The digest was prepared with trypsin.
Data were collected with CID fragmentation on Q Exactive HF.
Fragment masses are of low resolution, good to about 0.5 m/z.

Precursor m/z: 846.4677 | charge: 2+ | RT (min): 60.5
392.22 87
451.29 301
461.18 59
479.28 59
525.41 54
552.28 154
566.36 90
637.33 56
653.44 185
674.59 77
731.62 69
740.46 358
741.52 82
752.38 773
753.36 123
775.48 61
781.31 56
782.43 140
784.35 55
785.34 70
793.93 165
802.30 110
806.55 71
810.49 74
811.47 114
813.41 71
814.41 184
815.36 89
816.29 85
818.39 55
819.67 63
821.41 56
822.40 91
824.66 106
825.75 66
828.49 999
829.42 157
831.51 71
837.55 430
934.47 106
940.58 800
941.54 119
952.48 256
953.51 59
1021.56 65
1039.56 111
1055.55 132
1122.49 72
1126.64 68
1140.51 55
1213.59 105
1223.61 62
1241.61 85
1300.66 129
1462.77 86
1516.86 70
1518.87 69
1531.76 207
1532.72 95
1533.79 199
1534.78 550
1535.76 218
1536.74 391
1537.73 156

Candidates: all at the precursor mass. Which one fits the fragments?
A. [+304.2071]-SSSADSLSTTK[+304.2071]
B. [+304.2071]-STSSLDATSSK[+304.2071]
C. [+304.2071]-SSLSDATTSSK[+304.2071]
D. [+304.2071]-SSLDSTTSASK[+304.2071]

The answer is A, [+304.2071]-SSSADSLSTTK[+304.2071].

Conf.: near certain
Fragment ions: 392.22 b1; 451.29 y1 or a2; 461.18 b2-H2O; 479.28 b2; 552.28 y2; 566.36 b3; 637.33 b4; 653.44 y3; 740.46 y4; 741.52 y4 13C; 752.38 b5; 753.36 b5 13C; 821.41 b6-H2O; 837.55 precursor-H2O++; 934.47 b7-H2O; 940.58 y6; 941.54 y6 13C; 952.48 b7; 953.51 b7 13C; 1021.56 b8-H2O; 1039.56 b8; 1055.55 y7; 1122.49 b9-H2O; 1126.64 y8; 1140.51 b9; 1213.59 y9; 1223.61 b10-H2O; 1241.61 b10; 1300.66 y10